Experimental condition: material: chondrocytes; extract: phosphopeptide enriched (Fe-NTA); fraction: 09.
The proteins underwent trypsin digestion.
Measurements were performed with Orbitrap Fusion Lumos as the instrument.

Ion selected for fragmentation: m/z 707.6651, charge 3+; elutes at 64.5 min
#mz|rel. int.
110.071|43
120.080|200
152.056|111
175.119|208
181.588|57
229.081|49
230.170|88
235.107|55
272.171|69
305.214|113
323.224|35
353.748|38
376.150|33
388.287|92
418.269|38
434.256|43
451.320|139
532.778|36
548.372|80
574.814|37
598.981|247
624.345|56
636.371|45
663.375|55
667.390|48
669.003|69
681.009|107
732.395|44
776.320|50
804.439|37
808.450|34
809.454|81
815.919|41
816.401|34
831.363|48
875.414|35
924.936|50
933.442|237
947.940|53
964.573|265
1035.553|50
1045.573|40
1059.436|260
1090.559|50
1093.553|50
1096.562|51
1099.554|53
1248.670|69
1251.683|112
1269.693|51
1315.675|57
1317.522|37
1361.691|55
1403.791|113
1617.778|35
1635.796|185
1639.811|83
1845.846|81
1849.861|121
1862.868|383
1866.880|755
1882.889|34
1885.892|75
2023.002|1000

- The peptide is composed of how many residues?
  Residues: 14.

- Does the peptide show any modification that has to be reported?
  Yes - acetylation on the N-terminus, phosphorylation on S8 and a TMTpro tag on K12.

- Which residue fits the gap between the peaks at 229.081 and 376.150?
  Gap of 147.069 observed, consistent with residue mass 147.068 for phenylalanine (F).

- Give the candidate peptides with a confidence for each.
  (+42.01)-ADFEDRVS(+79.97)DEEK(+304.21)VR (near certain, 99%)

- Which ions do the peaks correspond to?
  120.080 imm(F); 175.119 y1; 229.081 b2; 305.214 tag ion; 353.748 y3++; 376.150 b3; 418.269 y4++; 574.814 y7-H3PO4++; 624.345 y8-H3PO4++; 776.320 b6; 875.414 b12-H3PO4++; 964.573 y5; 1059.436 b9-H3PO4; 1317.522 b11-H3PO4; 1403.791 y9-H3PO4

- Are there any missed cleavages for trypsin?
  Missed cleavage count: 2; located after R6 and K12.